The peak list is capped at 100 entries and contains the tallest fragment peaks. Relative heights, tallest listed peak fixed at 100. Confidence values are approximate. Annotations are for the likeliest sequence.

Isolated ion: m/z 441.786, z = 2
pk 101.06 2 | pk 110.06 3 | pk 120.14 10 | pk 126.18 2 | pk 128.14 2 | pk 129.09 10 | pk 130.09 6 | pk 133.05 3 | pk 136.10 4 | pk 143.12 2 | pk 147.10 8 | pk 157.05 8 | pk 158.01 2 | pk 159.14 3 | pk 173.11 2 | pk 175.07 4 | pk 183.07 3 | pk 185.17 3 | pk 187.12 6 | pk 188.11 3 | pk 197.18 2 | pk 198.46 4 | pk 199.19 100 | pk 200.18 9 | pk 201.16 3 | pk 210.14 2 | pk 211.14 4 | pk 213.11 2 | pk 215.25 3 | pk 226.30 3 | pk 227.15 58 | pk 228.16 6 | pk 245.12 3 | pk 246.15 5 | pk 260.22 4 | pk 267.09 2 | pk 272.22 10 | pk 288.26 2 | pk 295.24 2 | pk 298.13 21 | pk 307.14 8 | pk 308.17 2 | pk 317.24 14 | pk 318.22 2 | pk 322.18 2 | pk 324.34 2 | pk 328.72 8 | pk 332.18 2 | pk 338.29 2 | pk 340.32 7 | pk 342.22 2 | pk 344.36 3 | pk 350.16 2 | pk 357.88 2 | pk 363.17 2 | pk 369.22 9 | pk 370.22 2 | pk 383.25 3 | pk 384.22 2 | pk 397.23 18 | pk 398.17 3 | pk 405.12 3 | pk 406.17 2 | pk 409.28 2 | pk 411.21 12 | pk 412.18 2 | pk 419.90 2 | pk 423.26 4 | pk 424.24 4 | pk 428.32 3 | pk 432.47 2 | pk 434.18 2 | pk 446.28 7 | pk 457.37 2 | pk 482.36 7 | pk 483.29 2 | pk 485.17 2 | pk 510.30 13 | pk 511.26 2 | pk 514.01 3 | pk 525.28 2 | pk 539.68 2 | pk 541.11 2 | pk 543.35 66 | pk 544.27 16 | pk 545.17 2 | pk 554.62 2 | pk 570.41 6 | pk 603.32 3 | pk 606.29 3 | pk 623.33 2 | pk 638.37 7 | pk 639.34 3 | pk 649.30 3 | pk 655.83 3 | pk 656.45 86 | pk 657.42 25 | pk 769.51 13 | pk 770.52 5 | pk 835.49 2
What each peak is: 147.10 is y1 +K | 246.15 is y2 +V | 317.24 is y3 +A | 446.28 is y4 +E | 543.35 is y5 +P | 272.22 is y5++ | 656.45 is y6 +L | 328.72 is y6++ | 769.51 is y7 +I | 227.15 is b2 +LI | 340.32 is b3 +L | 129.09 is y1-H2O | 428.32 is y4-H2O | 525.28 is y5-H2O | 638.37 is y6-H2O | 322.18 is b3-H2O | 199.19 is a2 | 544.27 is y5 M+1 | 657.42 is y6 M+1 | 770.52 is y7 M+1
Ranking:
  LILPEAVK [near certain, 99%]
Modified residues: none | Calculated mass: 881.5586 Da | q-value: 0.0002 | Protein's organism: Ruminiclostridium cellulolyticum | Precursor neutral mass: 881.557 Da | Residues the ladder does not order: none

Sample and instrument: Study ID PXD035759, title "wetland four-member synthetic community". The sample: organism: Ruminiclostridium cellulolyticum + Desulfovibrio vulgaris + Methanospirillum hungatei + Methanosaeta concilii; strain: H10 + Hildenborough + JF-1 + GP6; material: cells (quad-culture cell pellet); medium: modified VM medium with 10 g/L cellulose. Proteins were subjected to digestion with trypsin. Fragmentation: HCD; instrument: LTQ Orbitrap Elite. MS2 resolution: low (0.5 m/z tolerance).